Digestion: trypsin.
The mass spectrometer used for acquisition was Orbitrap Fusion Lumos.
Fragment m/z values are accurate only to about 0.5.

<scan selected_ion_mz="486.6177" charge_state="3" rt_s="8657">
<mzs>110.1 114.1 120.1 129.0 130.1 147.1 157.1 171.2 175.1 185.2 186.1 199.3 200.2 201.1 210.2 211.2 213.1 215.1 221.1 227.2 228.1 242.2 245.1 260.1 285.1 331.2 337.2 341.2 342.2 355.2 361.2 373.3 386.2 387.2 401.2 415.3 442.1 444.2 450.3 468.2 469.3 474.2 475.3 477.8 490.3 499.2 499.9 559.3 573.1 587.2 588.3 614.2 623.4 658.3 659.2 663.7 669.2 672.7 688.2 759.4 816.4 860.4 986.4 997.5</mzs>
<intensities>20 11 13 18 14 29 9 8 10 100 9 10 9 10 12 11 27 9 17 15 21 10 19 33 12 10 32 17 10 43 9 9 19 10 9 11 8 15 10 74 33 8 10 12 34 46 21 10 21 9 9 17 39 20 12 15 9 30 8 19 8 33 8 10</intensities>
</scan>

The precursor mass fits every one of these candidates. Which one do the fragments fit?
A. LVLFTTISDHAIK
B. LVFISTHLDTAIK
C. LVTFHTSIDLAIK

LVTFHTSIDLAIK, labeled C.

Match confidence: 99%
Assigned peaks:
  110.1 imm H
  120.1 imm F
  129.0 y1-H2O
  147.1 y1
  185.2 a2
  213.1 b2
  242.2 y2-H2O
  260.1 y2
  331.2 y3
  337.2 y6^2
  341.2 b6-H2O^2
  442.1 b8-NH3^2
  444.2 y4
  450.3 b8^2
  490.3 y9-H2O^2
  499.2 y9^2
  559.3 y5
  573.1 y10^2
  623.4 y11^2
  672.7 y12^2
  759.4 y7
  860.4 y8
  997.5 y9